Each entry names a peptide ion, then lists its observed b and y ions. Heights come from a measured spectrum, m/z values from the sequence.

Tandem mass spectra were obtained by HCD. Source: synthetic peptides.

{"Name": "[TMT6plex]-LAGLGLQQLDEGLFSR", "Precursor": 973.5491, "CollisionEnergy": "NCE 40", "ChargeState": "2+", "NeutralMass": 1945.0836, "mass_to_charge": [175.12, 262.15, 343.25, 409.22, 414.29, 471.31, 522.30, 579.32, 584.40, 641.42, 708.37, 754.50, 823.39, 882.56, 936.48, 1010.62, 1064.54, 1123.70, 1192.60, 1238.73, 1305.68, 1362.70, 1367.77, 1424.79, 1475.79, 1532.81, 1603.84, 1771.98], "h": [35, 9, 71, 10, 44, 59, 7, 53, 31, 62, 100, 33, 12, 24, 8, 12, 7, 3, 6, 7, 4, 13, 2, 3, 4, 9, 12, 2], "ion": ["y1", "y2", "b1", "y3", "b2", "b3", "y4", "y5", "b4", "b5", "y6", "b6", "y7", "b7", "y8", "b8", "y9", "b9", "y10", "b10", "y11", "y12", "b11", "b12", "y13", "y14", "y15", "b15"]}

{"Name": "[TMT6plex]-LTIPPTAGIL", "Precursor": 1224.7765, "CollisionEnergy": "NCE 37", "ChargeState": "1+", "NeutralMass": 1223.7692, "mass_to_charge": [343.25, 444.30, 557.39, 571.34, 654.44, 668.40], "h": [32, 100, 33, 7, 2, 37], "ion": ["b1", "b2", "b3", "y6", "b4", "y7"]}

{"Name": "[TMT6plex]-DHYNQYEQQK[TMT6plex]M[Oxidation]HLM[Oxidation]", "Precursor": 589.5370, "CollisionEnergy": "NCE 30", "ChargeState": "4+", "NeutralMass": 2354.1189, "mass_to_charge": [166.05, 241.63, 279.14, 323.16, 345.20, 380.18, 416.20, 444.21, 460.75, 482.26, 524.78, 525.75, 588.81, 598.31, 645.32, 647.32, 653.33, 693.00, 734.86, 759.36, 798.89, 855.91, 887.42], "h": [14, 15, 13, 19, 23, 58, 10, 55, 5, 100, 3, 11, 7, 11, 19, 9, 16, 3, 23, 16, 6, 7, 5], "ion": ["y1", "b2++", "y2", "b3++", "b1", "b4++", "y3", "b5++", "y5++", "b2", "y6++", "b6++", "y7++", "b10+++", "b3", "b11+++", "y8++", "b12+++", "y9++", "b4", "y10++", "y11++", "b5"]}

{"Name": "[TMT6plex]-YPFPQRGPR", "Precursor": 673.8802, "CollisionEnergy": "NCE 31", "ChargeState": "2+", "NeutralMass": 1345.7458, "mass_to_charge": [175.12, 272.17, 329.19, 393.23, 477.77, 485.29, 490.29, 509.79, 586.82, 637.35, 710.41, 862.47, 954.53, 1018.57], "h": [17, 9, 18, 96, 33, 6, 6, 6, 8, 18, 11, 6, 100, 11], "ion": ["y1", "y2", "y3", "b1", "y8++", "y4", "b2", "b6++", "b8++", "b3", "y6", "b5", "y8", "b6"]}

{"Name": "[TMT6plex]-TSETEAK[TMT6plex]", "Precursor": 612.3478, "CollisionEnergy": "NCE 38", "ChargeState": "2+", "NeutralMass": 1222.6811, "mass_to_charge": [331.22, 376.28, 447.31, 547.29, 576.36, 648.34, 677.40, 777.38, 806.45, 848.42, 893.48], "h": [88, 100, 90, 64, 35, 36, 83, 62, 38, 43, 70], "ion": ["b1", "y1", "y2", "b3", "y3", "b4", "y4", "b5", "y5", "b6", "y6"]}

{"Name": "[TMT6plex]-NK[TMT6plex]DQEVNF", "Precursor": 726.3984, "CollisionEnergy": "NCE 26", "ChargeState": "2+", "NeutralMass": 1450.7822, "mass_to_charge": [280.13, 344.21, 379.20, 472.78, 537.30, 586.84, 636.30, 643.86, 816.50, 944.56, 1073.60, 1108.58, 1172.67], "h": [9, 3, 2, 6, 54, 78, 6, 100, 19, 3, 11, 4, 14], "ion": ["y2", "b1", "y3", "b4++", "b5++", "b6++", "y5", "b7++", "b3", "b4", "b5", "y7", "b6"]}

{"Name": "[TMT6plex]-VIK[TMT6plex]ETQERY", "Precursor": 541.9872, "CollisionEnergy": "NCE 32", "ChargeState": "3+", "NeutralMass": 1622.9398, "mass_to_charge": [182.08, 329.24, 338.18, 400.29, 442.32, 464.82, 467.22, 515.34, 579.37, 591.82, 595.28, 643.89, 648.36, 696.33, 825.37], "h": [12, 27, 40, 19, 11, 50, 6, 36, 64, 16, 5, 100, 55, 28, 11], "ion": ["y1", "b1", "y2", "b3++", "b2", "b4++", "y3", "b5++", "b6++", "y7++", "y4", "b7++", "y8++", "y5", "y6"]}

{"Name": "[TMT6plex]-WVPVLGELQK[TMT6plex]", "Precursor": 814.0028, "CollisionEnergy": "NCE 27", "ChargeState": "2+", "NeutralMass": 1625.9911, "mass_to_charge": [416.25, 515.32, 803.48, 1112.69, 1211.76], "h": [38, 88, 12, 100, 12], "ion": ["b1", "b2", "y5", "y8", "y9"]}

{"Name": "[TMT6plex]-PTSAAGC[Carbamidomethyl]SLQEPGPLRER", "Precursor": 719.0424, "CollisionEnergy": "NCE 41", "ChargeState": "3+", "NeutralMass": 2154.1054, "mass_to_charge": [175.12, 304.16, 335.70, 364.21, 412.74, 428.27, 460.26, 515.30, 586.34, 657.38, 714.40, 727.42, 749.88, 820.91, 824.47, 864.43, 874.43, 926.48, 953.52, 961.46, 991.00, 1074.55, 1202.60], "h": [59, 12, 10, 5, 100, 10, 4, 25, 60, 48, 41, 6, 4, 4, 48, 4, 25, 5, 5, 41, 12, 12, 7], "ion": ["y1", "y2", "y5++", "y6++", "y7++", "b2", "y3", "b3", "b4", "b5", "b6", "y6", "y13++", "y15++", "y7", "y16++", "b7", "b16++", "y8", "b8", "b17++", "b9", "b10"]}

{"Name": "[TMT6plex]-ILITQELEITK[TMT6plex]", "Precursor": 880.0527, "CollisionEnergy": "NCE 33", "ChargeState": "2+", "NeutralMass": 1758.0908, "mass_to_charge": [343.25, 376.28, 456.34, 477.32, 569.42, 590.41, 670.47, 719.45, 798.53, 832.53, 927.57, 961.58, 1040.66, 1089.64, 1169.70, 1190.68, 1282.78, 1303.77, 1383.83, 1416.85], "h": [100, 49, 96, 64, 88, 43, 28, 34, 20, 34, 40, 29, 18, 18, 26, 54, 18, 22, 6, 31], "ion": ["b1", "y1", "b2", "y2", "b3", "y3", "b4", "y4", "b5", "y5", "b6", "y6", "b7", "y7", "b8", "y8", "b9", "y9", "b10", "y10"]}

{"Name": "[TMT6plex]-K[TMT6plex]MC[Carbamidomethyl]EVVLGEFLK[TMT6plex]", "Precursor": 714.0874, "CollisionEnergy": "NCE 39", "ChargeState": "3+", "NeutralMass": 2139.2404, "mass_to_charge": [294.22, 359.74, 376.28, 439.75, 489.36, 504.27, 553.81, 587.43, 603.34, 636.43, 659.89, 688.40, 718.47, 752.92, 765.47, 822.49, 826.45, 878.50, 882.99, 935.58, 1007.54, 1034.64, 1106.61, 1133.71, 1205.68], "h": [5, 3, 40, 10, 24, 100, 99, 4, 85, 24, 24, 14, 2, 18, 9, 47, 5, 1, 1, 24, 6, 8, 6, 2, 4], "ion": ["b1++", "b2++", "y1", "b3++", "y2", "b4++", "b5++", "b1", "b6++", "y3", "b7++", "b8++", "b2", "b9++", "y4", "y5", "b10++", "b3", "b11++", "y6", "b4", "y7", "b5", "y8", "b6"]}

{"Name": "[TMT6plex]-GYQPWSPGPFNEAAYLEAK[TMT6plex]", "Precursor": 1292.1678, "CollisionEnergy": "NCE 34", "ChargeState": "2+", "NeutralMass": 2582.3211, "mass_to_charge": [287.19, 376.28, 447.31, 450.26, 576.36, 578.31, 675.37, 689.44, 741.40, 818.43, 852.50, 861.45, 861.95, 923.54, 948.48, 994.58, 1003.51, 1102.55, 1123.62, 1237.66, 1481.78, 1538.81, 1635.86, 1722.89], "h": [6, 31, 33, 26, 20, 100, 5, 17, 1, 13, 13, 30, 4, 10, 53, 9, 4, 4, 4, 4, 4, 2, 12, 3], "ion": ["b1", "y1", "y2", "b2", "y3", "b3", "b4", "y4", "y11++", "y13++", "y5", "b5", "y14++", "y6", "b6", "y7", "y16++", "b8", "y8", "y9", "y11", "y12", "y13", "y14"]}

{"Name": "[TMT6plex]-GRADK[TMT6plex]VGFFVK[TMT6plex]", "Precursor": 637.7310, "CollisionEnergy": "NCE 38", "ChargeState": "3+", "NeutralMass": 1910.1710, "mass_to_charge": [287.19, 315.18, 376.28, 443.29, 475.34, 493.81, 514.33, 543.35, 571.86, 622.41, 629.36, 641.92, 645.39, 699.43, 718.92, 734.95, 768.46, 769.48, 826.50, 925.57], "h": [3, 34, 100, 12, 24, 20, 5, 13, 16, 25, 74, 77, 26, 4, 30, 14, 25, 15, 21, 11], "ion": ["b1", "b4++", "y1", "b2", "y2", "b5++", "b3", "b6++", "b7++", "y3", "b4", "y7++", "b8++", "y8++", "b9++", "y9++", "b10++", "y4", "y5", "y6"]}

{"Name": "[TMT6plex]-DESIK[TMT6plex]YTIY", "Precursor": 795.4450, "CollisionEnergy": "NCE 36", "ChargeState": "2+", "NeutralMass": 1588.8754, "mass_to_charge": [182.08, 295.17, 345.20, 474.24, 516.31, 561.27, 597.84, 648.37, 674.36, 704.91, 916.53, 1029.62, 1031.61, 1116.65, 1194.68, 1245.69, 1295.72], "h": [2, 2, 30, 26, 51, 41, 58, 100, 32, 35, 18, 5, 4, 10, 2, 8, 1], "ion": ["y1", "y2", "b1", "b2", "b5++", "b3", "b6++", "b7++", "b4", "b8++", "y5", "y6", "b5", "y7", "b6", "y8", "b7"]}